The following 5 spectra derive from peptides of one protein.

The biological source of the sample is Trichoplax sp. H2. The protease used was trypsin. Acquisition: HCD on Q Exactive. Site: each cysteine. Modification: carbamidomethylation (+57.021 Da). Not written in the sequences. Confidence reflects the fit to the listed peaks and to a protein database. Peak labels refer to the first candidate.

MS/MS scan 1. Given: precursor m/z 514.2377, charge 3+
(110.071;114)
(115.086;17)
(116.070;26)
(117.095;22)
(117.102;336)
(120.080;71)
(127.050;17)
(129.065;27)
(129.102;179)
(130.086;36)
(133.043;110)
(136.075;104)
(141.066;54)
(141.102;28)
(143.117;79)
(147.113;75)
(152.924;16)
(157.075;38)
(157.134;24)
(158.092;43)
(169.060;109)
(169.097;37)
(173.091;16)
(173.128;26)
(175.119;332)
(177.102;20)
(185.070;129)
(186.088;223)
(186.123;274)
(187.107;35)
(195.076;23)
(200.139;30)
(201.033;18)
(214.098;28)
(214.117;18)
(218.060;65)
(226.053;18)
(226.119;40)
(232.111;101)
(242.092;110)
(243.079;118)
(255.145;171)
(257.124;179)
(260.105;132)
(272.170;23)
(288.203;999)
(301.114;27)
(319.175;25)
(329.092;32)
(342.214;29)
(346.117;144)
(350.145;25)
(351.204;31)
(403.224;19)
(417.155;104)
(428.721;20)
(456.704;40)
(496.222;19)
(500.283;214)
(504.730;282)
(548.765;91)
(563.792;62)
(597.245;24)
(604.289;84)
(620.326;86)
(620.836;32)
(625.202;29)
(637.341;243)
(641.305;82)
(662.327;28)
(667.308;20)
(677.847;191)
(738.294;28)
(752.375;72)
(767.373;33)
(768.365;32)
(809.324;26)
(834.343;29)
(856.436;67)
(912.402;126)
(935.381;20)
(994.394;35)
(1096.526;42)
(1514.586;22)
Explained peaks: 288.203 -> y2; 175.119 -> y1; 504.730 -> y8-NH3(2+); 637.341 -> y5; 186.088 -> internal-GQ; 500.283 -> y4; 257.124 -> internal-GQA; 346.117 -> internal-CGQ; 260.105 -> b2; 912.402 -> y7; 110.071 -> imm H; 242.092 -> b2-H2O; 133.043 -> imm C(cam); 417.155 -> internal-CGQA; 232.111 -> a2; 548.765 -> y9(2+); 641.305 -> y11(2+); 752.375 -> y6; 218.060 -> internal-CG; 158.092 -> y1-NH3; 1096.526 -> y9; 456.704 -> y7(2+); 350.145 -> internal-DHP; 319.175 -> y5(2+); 403.224 -> y3
Leading candidate: VCGQAICDHPDIR
ID confidence: firm

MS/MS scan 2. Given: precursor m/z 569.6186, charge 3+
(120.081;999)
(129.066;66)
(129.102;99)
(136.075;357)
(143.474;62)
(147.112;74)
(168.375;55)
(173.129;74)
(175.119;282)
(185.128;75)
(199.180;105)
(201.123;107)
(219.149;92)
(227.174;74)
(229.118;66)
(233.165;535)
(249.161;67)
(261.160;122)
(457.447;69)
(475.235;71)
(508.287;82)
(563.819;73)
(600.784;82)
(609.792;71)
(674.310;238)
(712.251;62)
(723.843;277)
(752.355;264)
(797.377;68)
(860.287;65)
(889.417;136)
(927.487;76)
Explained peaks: 120.081 -> imm F; 233.165 -> a2; 136.075 -> imm Y; 175.119 -> y1; 723.843 -> y12(2+); 752.355 -> y6; 674.310 -> y11(2+); 889.417 -> y7; 261.160 -> b2; 201.123 -> internal-SI; 600.784 -> y10-H2O(2+); 508.287 -> y4; 173.129 -> internal-SI-CO; 609.792 -> y10(2+); 797.377 -> y13(2+); 229.118 -> internal-VE
Leading candidate: IFVEESIHDEYVAR
ID confidence: firm

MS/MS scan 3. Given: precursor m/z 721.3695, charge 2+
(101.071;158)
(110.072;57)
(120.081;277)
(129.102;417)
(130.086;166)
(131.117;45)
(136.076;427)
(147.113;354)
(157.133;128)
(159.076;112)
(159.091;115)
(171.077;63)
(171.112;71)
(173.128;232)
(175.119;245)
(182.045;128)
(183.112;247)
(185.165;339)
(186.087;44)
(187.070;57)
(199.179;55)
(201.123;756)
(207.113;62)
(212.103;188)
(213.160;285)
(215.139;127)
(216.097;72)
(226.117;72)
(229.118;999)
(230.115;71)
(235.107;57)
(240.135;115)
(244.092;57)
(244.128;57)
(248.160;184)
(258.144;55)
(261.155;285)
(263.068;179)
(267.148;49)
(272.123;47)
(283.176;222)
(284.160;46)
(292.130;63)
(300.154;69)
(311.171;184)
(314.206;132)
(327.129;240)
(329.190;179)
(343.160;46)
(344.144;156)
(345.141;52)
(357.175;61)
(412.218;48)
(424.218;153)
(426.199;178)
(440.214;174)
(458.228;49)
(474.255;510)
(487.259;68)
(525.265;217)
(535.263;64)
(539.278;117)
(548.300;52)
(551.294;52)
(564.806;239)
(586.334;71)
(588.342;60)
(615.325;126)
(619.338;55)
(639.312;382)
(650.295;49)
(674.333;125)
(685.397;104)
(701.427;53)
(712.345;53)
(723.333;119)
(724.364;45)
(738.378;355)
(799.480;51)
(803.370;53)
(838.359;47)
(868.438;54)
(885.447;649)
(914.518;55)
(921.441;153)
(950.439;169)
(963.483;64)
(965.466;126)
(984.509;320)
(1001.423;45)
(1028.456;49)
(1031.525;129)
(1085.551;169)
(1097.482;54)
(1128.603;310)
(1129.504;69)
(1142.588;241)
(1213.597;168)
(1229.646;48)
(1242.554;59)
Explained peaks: 229.118 -> b2; 201.123 -> a2; 885.447 -> y7; 136.076 -> imm Y; 129.102 -> y1-H2O; 639.312 -> y5; 738.378 -> y6; 147.113 -> y1; 984.509 -> y8; 261.155 -> y2; 120.081 -> imm F; 1142.588 -> y10; 525.265 -> y4; 212.103 -> internal-AGT-H2O; 440.214 -> b5-H2O; 1085.551 -> y9; 130.086 -> y1-NH3; 424.218 -> y3; 539.278 -> b6-H2O; 240.135 -> internal-GTV-H2O; 159.076 -> internal-GT; 216.097 -> internal-NT; 230.115 -> internal-AGT; 300.154 -> b3; 357.175 -> b4; 187.070 -> internal-DA; 244.092 -> internal-DAG; 244.128 -> y2-NH3; 258.144 -> internal-GTV; 345.141 -> internal-DAGT; 458.228 -> b5
Leading candidate: LDAGTVFVNTYNK
ID confidence: firm
Looks chimeric with: DLDM(+15.99)FEAEPETK (2+), giving 248.160 -> y2; 344.144 -> b3; 474.255 -> y4; 674.333 -> y6; 950.439 -> y8; 1097.482 -> y9

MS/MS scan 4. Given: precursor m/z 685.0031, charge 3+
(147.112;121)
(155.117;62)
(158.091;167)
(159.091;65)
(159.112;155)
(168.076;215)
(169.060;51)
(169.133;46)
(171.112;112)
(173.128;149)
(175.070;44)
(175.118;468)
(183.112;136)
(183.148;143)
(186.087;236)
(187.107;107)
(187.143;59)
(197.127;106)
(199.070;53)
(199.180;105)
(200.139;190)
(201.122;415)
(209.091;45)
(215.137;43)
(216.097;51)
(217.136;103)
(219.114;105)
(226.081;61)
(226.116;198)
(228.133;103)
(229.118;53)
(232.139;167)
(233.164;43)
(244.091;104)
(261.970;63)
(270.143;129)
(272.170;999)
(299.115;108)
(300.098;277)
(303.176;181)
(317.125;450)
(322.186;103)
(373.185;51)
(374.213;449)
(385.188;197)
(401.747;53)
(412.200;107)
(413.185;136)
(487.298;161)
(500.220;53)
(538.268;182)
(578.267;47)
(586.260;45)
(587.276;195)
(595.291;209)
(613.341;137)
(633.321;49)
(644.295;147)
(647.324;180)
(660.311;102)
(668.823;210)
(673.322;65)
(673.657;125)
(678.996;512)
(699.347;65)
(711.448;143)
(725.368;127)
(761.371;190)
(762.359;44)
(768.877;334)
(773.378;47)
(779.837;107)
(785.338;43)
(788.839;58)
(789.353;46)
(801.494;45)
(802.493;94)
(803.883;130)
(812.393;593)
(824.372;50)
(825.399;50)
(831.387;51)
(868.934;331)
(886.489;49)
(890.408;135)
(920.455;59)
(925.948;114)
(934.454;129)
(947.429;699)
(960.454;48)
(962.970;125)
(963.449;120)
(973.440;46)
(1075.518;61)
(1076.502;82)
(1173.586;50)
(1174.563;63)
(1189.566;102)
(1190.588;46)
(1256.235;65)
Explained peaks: 947.429 -> y9; 812.393 -> y15(2+); 678.996 -> prec-H2O(3+); 175.118 -> y1; 317.125 -> b3; 374.213 -> y4; 201.122 -> internal-LS; 768.877 -> y14(2+); 868.934 -> y16(2+); 300.098 -> b3-NH3; 186.087 -> b2; 168.076 -> b2-H2O; 668.823 -> y12(2+); 595.291 -> y11(2+); 761.371 -> y7; 538.268 -> y10(2+); 303.176 -> y3; 647.324 -> y6; 158.091 -> a2; 232.139 -> y2; 487.298 -> y5; 173.128 -> internal-LS-CO; 183.112 -> internal-LS-H2O; 413.185 -> b4-NH3; 890.408 -> y8; 803.883 -> y15-NH3(2+); 934.454 -> y17(2+); 725.368 -> y13(2+); 962.970 -> y18(2+); 925.948 -> y17-NH3(2+); 299.115 -> b3-H2O; 412.200 -> b4-H2O; 244.091 -> internal-EN; 1189.566 -> y11; 660.311 -> y12-NH3(2+); 699.347 -> b7-H2O; 226.081 -> internal-EN-H2O; 1075.518 -> y10; 500.220 -> b5-NH3; 831.387 -> b15-H2O(2+); 216.097 -> internal-EN-CO; 169.060 -> b2-NH3; 960.454 -> b9-H2O; 586.260 -> b6-H2O; 175.070 -> internal-SS
Leading candidate: QGMLSSLFNKGENCIAAGR
ID confidence: firm

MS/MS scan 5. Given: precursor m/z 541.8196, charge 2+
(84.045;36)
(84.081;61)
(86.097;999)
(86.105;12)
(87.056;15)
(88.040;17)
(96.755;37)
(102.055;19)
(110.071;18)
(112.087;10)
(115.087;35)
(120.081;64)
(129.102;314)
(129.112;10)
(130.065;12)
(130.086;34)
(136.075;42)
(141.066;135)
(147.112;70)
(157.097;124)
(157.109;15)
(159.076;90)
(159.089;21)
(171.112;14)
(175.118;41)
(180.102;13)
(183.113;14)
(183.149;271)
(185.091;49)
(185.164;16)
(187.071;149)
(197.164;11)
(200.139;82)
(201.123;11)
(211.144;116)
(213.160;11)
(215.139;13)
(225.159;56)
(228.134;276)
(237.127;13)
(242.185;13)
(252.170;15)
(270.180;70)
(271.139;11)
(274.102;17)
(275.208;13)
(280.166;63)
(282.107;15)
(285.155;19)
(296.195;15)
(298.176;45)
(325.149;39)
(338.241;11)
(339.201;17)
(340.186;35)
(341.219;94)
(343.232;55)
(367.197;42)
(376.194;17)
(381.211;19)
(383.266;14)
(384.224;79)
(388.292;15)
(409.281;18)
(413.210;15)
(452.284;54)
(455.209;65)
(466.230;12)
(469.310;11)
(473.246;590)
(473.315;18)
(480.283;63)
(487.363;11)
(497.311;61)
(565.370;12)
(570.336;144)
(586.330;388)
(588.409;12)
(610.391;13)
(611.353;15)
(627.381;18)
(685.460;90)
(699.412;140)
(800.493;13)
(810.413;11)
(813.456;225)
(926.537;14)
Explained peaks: 86.097 -> imm L/I; 473.246 -> y5; 586.330 -> y6; 129.102 -> a2; 228.134 -> internal-IN; 183.149 -> internal-LP-CO; 813.456 -> y8; 699.412 -> y7; 157.097 -> b2; 211.144 -> internal-LP; 341.219 -> internal-INI; 200.139 -> internal-IN-CO; 384.224 -> b4; 270.180 -> b3; 480.283 -> b5-NH3; 497.311 -> b5; 367.197 -> b4-NH3; 175.118 -> y1; 285.155 -> y6-NH3(2+); 376.194 -> y4; 185.164 -> internal-VI-CO; 252.170 -> b3-H2O; 87.056 -> imm N; 157.109 -> y1-H2O; 926.537 -> y9; 610.391 -> b6; 242.185 -> a3; 237.127 -> y5(2+); 213.160 -> internal-VI; 469.310 -> a5; 112.087 -> imm R-NH3; 129.112 -> imm R
Leading candidate: GVINILPGSGR
ID confidence: firm

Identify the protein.
10-formyltetrahydrofolate dehydrogenase (TRIADDRAFT_37496, B3RUH8, Trichoplax adhaerens).

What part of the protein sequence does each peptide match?
GVINILPGSGR (639-649), VCGQAICDHPDIR (650-662), QGMLSSLFNKGENCIAAGR (712-730), IFVEESIHDEYVAR (731-744), LDAGTVFVNTYNK (871-883).

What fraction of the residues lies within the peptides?
Coverage by residue: 70 of 921 (8%).